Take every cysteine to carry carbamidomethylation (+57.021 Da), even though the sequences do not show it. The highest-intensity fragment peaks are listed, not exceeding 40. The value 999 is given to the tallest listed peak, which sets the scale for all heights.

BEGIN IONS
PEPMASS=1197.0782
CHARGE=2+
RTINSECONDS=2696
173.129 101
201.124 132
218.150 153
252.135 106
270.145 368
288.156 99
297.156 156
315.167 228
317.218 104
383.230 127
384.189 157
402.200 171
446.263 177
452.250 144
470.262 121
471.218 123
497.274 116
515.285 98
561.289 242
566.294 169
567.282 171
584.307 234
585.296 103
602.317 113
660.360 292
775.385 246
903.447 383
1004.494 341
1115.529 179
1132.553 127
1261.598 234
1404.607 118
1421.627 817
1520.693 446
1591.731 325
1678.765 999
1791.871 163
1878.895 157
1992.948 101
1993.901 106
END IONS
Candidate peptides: {"ISSINSISAVCEQTGADVDEVAK": "99%"}
Modified residues: only the fixed ones
Calculated mass: 2392.1428 Da
Source protein: UDP-glucose 6-dehydrogenase (FUG_LOCUS72710, A0A2H3GBE5)
Taxon: Gibberella zeae
Precursor neutral mass: 2392.142 Da
Order not shown by the fragments: I1-S2, I4-N5, C11-Q13, G15-A16, A22-K23
Peak annotations: 173.129 = a2, 201.124 = b2, 218.150 = y2, 270.145 = b3-H2O, 288.156 = b3, 297.156 = SIN-H2O internal, 315.167 = SIN internal, 317.218 = y3, 383.230 = b4-H2O, 402.200 = SSIN internal, 446.263 = y4, 497.274 = b5-H2O, 515.285 = b5, 561.289 = y5, 584.307 = b6-H2O, 602.317 = b6, 660.360 = y6, 775.385 = y7, 903.447 = y9, 1004.494 = y10, 1404.607 = y13-NH3, 1421.627 = y13, 1520.693 = y14, 1591.731 = y15, 1678.765 = y16, 1878.895 = y18

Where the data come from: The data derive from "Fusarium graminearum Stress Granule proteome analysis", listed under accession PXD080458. Sample organism: Fusarium graminearum. Recorded for this sample: extract: stress granule-enriched fraction. Protein digestion was performed with trypsin. Recorded on Q Exactive.